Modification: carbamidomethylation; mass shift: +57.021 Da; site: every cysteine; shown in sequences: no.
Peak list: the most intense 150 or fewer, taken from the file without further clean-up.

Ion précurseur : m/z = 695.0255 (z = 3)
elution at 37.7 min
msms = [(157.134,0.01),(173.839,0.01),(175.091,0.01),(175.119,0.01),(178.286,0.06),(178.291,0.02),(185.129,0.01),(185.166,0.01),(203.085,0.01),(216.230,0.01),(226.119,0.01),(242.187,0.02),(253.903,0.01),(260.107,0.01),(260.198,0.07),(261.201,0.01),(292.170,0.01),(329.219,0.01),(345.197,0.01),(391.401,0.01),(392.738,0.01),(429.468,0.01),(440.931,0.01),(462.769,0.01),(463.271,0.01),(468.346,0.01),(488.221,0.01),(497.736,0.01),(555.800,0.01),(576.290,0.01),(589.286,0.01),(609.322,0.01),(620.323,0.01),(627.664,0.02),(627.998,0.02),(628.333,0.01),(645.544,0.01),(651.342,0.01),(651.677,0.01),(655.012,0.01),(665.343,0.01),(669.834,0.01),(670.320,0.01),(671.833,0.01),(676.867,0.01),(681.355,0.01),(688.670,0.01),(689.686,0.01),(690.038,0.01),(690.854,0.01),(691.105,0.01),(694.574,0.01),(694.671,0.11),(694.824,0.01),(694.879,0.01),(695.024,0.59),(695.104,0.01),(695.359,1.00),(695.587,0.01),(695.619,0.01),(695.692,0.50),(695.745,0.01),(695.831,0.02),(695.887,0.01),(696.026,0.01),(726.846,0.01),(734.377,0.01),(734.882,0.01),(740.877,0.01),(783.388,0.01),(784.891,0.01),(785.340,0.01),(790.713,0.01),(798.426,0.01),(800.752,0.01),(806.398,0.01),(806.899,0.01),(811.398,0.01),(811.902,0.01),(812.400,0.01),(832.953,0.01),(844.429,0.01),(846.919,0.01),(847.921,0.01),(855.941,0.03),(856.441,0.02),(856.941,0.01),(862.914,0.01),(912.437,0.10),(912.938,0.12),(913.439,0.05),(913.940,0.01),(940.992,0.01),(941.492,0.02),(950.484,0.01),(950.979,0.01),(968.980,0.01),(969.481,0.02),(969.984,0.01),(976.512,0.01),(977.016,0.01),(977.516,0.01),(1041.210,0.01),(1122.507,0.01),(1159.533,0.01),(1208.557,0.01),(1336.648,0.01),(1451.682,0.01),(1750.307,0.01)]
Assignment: MAGIDKDIEGEARPQPDIK, probability 0.99
Elemental formula: C88H147N25O31S; Theoretical neutral mass: 2082.0416 Da; Precursor mass error: +6.3 ppm; Bond coverage: 13 of 18; Protein: Energy-dependent translational throttle protein EttA (ettA, P0A9W4)
Annotated peaks:
175.091 a2
203.085 b2
226.119 int PQ
242.187 y2-H2O
260.107 b3
260.198 y2
261.201 y2+i
462.769 y8^2
463.271 y8^2+i
488.221 b5
555.800 y10^2
620.323 y11^2
627.664 y17^3
627.998 y17^3+i
628.333 y17^3+2i
651.342 y18^3
651.677 y18^3+i
676.867 y12^2
695.024 parent^3
695.359 parent^3+i
695.692 parent^3+2i
734.377 y13^2
798.426 y14^2
806.398 b15^2
806.899 b15^2+i
844.429 b8
855.941 y15^2
856.441 y15^2+i
856.941 y15^2+2i
912.437 b17^2
912.938 b17^2+i
913.439 b17^2+2i
913.940 b17^2+3i
940.992 y17^2
941.492 y17^2+i
968.980 b18^2
969.481 b18^2+i
969.984 b18^2+2i
976.512 y18^2
977.016 y18^2+i
977.516 y18^2+2i
1159.533 b11

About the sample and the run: Sample organism: Escherichia coli. The study examines how the 30S ribosomal subunit is recruited to mRNAs by ribosomal protein bS1 and RNA polymerase, combining cryo-EM, single-molecule fluorescence and whole-cell cross-linking mass spectrometry. These runs are peptide size-exclusion fractions of one cross-linked E. coli sample enriched by RNA polymerase (RpoB) pull-down, each injected once or twice. Conditions of this sample: fraction: peptide SEC fraction 8. Proteins were digested with trypsin. Instrument: Orbitrap Fusion Lumos (fragmentation by HCD).